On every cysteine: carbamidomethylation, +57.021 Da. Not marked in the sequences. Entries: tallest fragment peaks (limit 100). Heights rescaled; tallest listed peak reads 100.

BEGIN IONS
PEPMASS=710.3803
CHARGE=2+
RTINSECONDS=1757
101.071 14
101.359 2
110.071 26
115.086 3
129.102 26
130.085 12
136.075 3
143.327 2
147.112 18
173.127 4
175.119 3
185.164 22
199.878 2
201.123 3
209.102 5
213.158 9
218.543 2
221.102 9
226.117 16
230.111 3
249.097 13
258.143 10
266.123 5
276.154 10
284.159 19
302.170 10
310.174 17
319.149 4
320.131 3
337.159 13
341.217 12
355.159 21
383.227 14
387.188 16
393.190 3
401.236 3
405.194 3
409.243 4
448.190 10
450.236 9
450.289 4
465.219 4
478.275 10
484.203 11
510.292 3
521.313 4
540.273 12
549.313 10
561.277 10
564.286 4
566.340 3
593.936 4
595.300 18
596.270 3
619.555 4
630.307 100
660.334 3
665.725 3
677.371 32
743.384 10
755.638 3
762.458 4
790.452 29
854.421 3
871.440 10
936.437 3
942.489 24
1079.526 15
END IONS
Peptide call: LVQHAQIPQEEK, 0.99
Mods: none; Chemical formula: C62H102N18O20; Calculated monoisotopic mass: 1418.7518 Da; Precursor error: -4.0 ppm; Bond coverage: 9 of 11; Observed mass: 1418.746 Da; Order not shown by the fragments: L1-V2, P8-Q9
Assignments: 101.07 [imm Q], 110.07 [imm H], 129.10 [y1-H2O], 130.09 [y1-NH3], 147.11 [y1], 185.16 [a2], 209.10 [HA internal], 213.16 [b2], 226.12 [PQ internal], 258.14 [y2-H2O], 266.12 [QH internal], 276.15 [y2], 337.16 [QHA internal], 341.22 [b3], 355.16 [PQE internal], 387.19 [y3-H2O], 405.19 [y3], 465.22 [QHAQ internal], 478.28 [b4], 484.20 [PQEE internal], 521.31 [a5], 540.27 [y9²⁺], 549.31 [b5], 564.29 [b10-NH3²⁺], 595.30 [y10-H2O²⁺], 630.31 [y5], 660.33 [b6-NH3], 677.37 [b6], 743.38 [y6], 762.46 [a7], 790.45 [b7], 854.42 [y7-NH3], 871.44 [y7], 942.49 [y8], 1079.53 [y9]

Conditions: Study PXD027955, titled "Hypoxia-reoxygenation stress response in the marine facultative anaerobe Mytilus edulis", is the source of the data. The origin of the sample is Mytilus edulis. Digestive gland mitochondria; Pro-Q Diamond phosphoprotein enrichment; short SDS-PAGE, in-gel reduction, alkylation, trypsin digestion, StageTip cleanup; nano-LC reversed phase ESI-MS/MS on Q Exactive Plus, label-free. Sample conditions: material: digestive gland mitochondria; extract: phosphoprotein enrichment; treatment: normoxic control. The protein sample was treated with trypsin for digestion.